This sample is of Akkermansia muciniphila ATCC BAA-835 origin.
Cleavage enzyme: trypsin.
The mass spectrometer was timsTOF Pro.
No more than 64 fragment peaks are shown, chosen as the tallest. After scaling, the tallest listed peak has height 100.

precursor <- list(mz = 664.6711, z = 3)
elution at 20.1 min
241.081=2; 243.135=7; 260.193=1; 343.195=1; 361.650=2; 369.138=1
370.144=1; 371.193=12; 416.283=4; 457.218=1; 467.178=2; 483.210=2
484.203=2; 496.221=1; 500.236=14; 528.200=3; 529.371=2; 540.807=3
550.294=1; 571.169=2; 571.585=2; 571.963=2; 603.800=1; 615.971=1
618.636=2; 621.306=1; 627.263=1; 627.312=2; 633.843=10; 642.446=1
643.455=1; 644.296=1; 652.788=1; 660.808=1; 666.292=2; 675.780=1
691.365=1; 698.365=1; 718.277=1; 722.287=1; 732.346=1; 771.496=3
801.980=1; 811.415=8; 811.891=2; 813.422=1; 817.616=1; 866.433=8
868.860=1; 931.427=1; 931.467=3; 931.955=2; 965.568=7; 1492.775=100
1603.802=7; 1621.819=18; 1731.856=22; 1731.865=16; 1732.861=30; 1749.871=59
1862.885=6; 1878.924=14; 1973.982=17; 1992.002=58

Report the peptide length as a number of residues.
17 residues in total.

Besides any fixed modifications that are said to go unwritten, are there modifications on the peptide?
Nope.

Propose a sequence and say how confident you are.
{"LEQEPEWDGHELIGVLK": 0.99}

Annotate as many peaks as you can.
- b2, 243.135
- y2, 260.193
- a3, 343.195
- b3, 371.193
- y4, 416.283
- b4-NH3, 483.210
- internal EQEP, 484.203
- b4, 500.236
- y5, 529.371
- y10^2, 540.807
- y11^2, 633.843
- y6, 642.446
- b11^2, 675.780
- y12^2, 698.365
- internal PEWDGH, 722.287
- y7, 771.496
- y14^2, 811.415
- y15-H2O^2, 866.433
- y16-NH3^2, 931.467
- y9, 965.568
- y13, 1492.775
- y14-H2O, 1603.802
- y14, 1621.819
- y15-H2O, 1731.865
- y15-NH3, 1732.861
- y15, 1749.871
- y16, 1878.924
- parent, 1992.002

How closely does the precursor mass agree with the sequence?
That is an error of -4.3 ppm, since the calculated m/z is 664.6739.

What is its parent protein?
Glutamate--tRNA ligase (gltX, B2UN91), residues 365 to 381.

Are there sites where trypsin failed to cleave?
No site was missed.

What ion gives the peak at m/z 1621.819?
m/z 1621.819 is y14: the last 14 residues (EPEWDGHELIGVLK), charge 1+.